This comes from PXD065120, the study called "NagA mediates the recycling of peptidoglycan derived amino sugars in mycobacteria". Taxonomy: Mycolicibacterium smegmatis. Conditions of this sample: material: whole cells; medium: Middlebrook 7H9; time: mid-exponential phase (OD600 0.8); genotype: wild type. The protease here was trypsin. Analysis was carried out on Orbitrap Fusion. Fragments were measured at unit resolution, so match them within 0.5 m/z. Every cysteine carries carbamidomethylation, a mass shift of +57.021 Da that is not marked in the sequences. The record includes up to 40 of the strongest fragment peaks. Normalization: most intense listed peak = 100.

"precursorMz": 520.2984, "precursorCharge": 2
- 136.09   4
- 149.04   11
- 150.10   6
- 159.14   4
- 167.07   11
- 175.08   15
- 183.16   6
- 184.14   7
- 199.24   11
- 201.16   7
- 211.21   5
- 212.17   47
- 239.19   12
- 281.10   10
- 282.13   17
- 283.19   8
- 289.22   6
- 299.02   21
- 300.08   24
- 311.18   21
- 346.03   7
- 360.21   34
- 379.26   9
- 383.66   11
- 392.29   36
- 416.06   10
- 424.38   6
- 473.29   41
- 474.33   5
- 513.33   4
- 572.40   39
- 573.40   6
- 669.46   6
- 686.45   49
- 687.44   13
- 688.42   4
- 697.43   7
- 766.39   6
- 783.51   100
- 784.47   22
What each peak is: 175.08 [y1+ +R]; 289.22 [y2+ +N]; 360.21 [y3+ +A]; 473.29 [y4+ +L]; 572.40 [y5+ +V]; 686.45 [y6+ +N]; 783.51 [y7+ +P]; 392.29 [y7++]; 669.46 [y6-NH3+]; 766.39 [y7-NH3+]; 239.19 [b2-H2O+]; 474.33 [y4+ iso1]; 573.40 [y5+ iso1]; 687.44 [y6+ iso1]; 784.47 [y7+ iso1]
Leading candidate: [Acetyl]-TIPNVLANR
Confidence: 0.99
Formula: C45H78N14O14 | Precursor mass error: +0.1 ppm | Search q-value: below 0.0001 | Protein match: Adenylosuccinate lyase (purB, A0R4I6) | Residues whose order the peaks leave open: T1-I2